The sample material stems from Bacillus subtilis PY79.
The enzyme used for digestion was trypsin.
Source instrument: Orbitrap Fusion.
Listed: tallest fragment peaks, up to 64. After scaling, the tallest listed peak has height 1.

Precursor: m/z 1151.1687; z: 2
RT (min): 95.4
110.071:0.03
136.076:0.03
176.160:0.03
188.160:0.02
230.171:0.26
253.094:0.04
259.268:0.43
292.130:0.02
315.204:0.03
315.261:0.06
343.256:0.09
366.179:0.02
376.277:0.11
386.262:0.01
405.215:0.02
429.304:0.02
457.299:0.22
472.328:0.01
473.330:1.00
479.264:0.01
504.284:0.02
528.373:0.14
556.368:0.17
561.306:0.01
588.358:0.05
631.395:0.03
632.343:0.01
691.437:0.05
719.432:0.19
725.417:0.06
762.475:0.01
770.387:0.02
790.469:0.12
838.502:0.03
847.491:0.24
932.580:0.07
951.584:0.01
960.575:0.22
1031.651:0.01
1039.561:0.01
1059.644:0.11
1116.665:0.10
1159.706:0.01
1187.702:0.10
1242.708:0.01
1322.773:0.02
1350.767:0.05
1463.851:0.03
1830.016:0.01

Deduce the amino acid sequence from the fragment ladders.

Precursor at m/z 1151.1687 and 2+, hence neutral mass 2300.323 Da.

Take water plus a proton (19.018) as the start and read the y series from the C-terminus:
y1 376.277: +357.259 = K(+229.16)
y2 473.330: +97.053 = P
y3 588.358: +115.028 = D
y4 725.417: +137.059 = H
y5 838.502: +113.085 = L/I
y6 951.584: +113.082 = L/I
y? 1242.708: +291.124 = tentatively Q + Y, order unknown
The whole peptide (MH+) lies 1058.62 above the last y ion, matching a stretch that the mass alone does not identify

Here is the b series, read from the N-terminus and starting from a proton (1.007):
b1 343.256: +342.249 = L/I with the terminal +229.16
b2 457.299: +114.043 = N
b3 556.368: +99.069 = V
b4 719.432: +163.064 = Y
b5 790.469: +71.037 = A
b6 847.491: +57.022 = G
b7 960.575: +113.084 = L/I
b8 1059.644: +99.069 = V
b9 1116.665: +57.021 = G
b10 1187.702: +71.037 = A
b11 1350.767: +163.065 = Y
b12 1463.851: +113.084 = L/I

The peptide matched here is (+229.16)-LNVYAGLVGAYIIHDPK(+229.16); its mass is calculated as 2300.330 Da. Caveat: nothing in these steps tells L from I.

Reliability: confident
Identified fragments:
376.277 y1
473.330 y2
588.358 y3
725.417 y4
838.502 y5
951.584 y6
1242.708 y9
343.256 b1
457.299 b2
556.368 b3
719.432 b4
790.469 b5
847.491 b6
960.575 b7
1059.644 b8
1116.665 b9
1187.702 b10
1350.767 b11
1463.851 b12
315.261 a1
429.304 a2
528.373 a3
691.437 a4
762.475 a5
932.580 a7
1031.651 a8
1159.706 a10
1322.773 a11
253.094 int(HD)
292.130 int(YAG)
366.179 int(IHD)
405.215 int(YAGL)
479.264 int(IIHD)
110.071 imm(H)
136.076 imm(Y)
230.171 intact tag